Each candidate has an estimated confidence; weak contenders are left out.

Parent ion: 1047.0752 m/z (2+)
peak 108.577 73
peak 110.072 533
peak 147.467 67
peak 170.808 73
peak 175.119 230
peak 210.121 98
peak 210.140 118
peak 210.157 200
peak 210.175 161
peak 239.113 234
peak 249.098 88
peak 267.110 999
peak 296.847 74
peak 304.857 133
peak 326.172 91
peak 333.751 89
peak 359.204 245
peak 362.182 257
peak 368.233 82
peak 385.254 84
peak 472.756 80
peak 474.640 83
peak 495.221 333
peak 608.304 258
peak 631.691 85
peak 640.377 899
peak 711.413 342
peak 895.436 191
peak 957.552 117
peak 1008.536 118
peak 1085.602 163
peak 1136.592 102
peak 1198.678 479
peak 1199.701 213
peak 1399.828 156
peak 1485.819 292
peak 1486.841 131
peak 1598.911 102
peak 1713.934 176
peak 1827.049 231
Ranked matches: {"HELDLSSILQFVAPGTPLR": "99%"}
Theoretical neutral mass: 2092.1317 Da
Precursor mass error: +2.0 ppm
Backbone bonds with an ion: 11 of 18
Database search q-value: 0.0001
Source protein: DNA integrity scanning protein DisA (disA, P37573)
Protein's organism: Bacillus subtilis
Precursor neutral mass: 2092.136 Da
Marked peaks: imm(H) (110.072) | y1 (175.119) | a2 (239.113) | b2-H2O (249.098) | b2 (267.110) | b3-H2O (362.182) | y3-NH3 (368.233) | y3 (385.254) | b4 (495.221) | b5 (608.304) | y6 (640.377) | y7 (711.413) | b8 (895.436) | y9 (957.552) | b9 (1008.536) | y10 (1085.602) | b10 (1136.592) | y11 (1198.678) | y14 (1485.819) | y15 (1598.911) | y16 (1713.934) | y17 (1827.049)

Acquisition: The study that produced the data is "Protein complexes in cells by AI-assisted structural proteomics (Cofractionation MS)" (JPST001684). Taxon: Bacillus subtilis subsp. subtilis str. 168. Conditions of this sample: strain: 168. The protein sample was treated with trypsin for digestion. The peptides were measured on Q Exactive.